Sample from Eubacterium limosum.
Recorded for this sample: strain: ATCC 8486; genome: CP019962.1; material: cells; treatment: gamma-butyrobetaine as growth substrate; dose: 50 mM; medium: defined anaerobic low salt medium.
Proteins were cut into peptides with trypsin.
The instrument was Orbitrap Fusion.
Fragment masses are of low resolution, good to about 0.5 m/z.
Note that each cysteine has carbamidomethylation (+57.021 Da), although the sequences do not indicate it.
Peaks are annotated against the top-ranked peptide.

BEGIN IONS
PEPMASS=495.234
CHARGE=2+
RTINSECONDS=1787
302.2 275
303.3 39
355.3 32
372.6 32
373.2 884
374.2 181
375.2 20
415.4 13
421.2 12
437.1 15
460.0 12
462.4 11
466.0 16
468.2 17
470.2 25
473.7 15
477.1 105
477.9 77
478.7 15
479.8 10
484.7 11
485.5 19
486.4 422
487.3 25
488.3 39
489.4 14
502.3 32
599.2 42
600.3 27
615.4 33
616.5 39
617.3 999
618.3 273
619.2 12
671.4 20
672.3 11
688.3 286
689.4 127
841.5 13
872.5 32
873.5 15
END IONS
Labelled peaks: {"y3": 302.2, "y4": 373.2, "y5": 502.3, "y6": 615.4, "b4": 488.3, "b5": 617.3, "b6": 688.3, "b8": 872.5, "y4-H2O": 355.3, "b4-H2O": 470.2, "b5-H2O": 599.2, "prec-H2O++": 486.4, "y4 iso1": 374.2, "b4 iso1": 489.4, "b5 iso1": 618.3, "b6 iso1": 689.4, "b8 iso1": 873.5}
Top candidate: ENMLEAPSV
Certainty: 99%
Close rivals: none in contention
Formula: C41H68N10O16S | Monoisotopic mass: 988.4535 Da | Cleavages seen: 5 of 8 | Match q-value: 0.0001 | Precursor neutral mass: 988.453 Da | Residues whose order the peaks leave open: E1-M3, P7-S8